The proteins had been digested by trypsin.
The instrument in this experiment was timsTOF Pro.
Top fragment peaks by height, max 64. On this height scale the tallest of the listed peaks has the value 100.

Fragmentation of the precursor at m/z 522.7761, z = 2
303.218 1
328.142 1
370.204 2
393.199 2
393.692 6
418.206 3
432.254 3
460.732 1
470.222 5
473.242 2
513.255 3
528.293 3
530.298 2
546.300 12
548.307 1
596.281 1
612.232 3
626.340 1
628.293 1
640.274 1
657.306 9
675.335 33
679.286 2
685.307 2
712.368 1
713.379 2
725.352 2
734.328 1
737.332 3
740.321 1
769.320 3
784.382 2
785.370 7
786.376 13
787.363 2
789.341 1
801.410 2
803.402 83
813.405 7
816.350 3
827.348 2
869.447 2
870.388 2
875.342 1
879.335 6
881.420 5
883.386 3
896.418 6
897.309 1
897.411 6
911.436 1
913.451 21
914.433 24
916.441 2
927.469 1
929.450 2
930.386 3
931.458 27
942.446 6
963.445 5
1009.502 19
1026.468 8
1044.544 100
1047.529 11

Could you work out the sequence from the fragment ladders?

Taking the precursor at m/z 522.7761 with its charge of 2+, we get a neutral mass of 1043.538 Da.

y ladder, read from the C-terminal end, beginning with water plus a proton (19.018):
y2 303.218: +284.200 = a mass that would fit K + R
y3 432.254: +129.036 = E
y4 546.300: +114.046 = N
y5 675.335: +129.035 = E
y6 803.402: +128.067 = Q
y7 931.458: +128.056 = Q
MH+ - last y ion: 113.09 = L/I

So far the sequence reads LQQENE{284.200}, with masses in place of the unread parts. I and L are not distinguished.

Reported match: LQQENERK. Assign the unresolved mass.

RK weighs 284.196, for the gap of 284.200.
Its calculated mass is 1043.536 Da, and the precursor gives 1043.538.

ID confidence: highly likely, 90%
Other contenders: LQQENKER (less likely, 5%)
Fragment ions (first sequence):
precursor 1044.544
y6 803.402
y5 675.335
y7 931.458
y7-NH3 914.433
y7-H2O 913.451
y6-NH3 786.376
y4 546.300
y6-NH3 2+ 393.692
b7-NH3 881.420
y4-H2O 528.293
y3 432.254
y6-H2O 2+ 393.199
b3 370.204
y2 303.218